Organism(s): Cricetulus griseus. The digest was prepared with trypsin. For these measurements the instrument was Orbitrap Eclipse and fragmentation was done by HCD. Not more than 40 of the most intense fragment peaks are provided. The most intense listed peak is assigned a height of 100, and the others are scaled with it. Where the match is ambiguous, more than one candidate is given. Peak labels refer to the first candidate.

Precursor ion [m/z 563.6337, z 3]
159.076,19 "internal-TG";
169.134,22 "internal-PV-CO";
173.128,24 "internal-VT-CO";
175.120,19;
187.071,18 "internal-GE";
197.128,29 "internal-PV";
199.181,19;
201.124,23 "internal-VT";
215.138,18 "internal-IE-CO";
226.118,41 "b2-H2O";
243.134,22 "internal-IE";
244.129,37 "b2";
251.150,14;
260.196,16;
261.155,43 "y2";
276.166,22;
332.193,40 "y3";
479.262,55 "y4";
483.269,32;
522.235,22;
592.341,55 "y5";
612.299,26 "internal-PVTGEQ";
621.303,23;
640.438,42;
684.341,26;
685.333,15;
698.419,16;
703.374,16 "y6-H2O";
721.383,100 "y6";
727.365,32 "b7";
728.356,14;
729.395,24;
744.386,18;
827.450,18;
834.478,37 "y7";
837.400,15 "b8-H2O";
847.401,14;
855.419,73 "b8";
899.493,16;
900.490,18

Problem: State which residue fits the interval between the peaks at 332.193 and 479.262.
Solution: The residue mass of phenylalanine (F) is 147.068, which matches the gap of 147.069.

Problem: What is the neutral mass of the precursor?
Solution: Applying (m/z − 1.00728) × 3 yields 1687.879 Da.

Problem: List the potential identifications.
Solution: DKPVTGEQIELFANK - 99%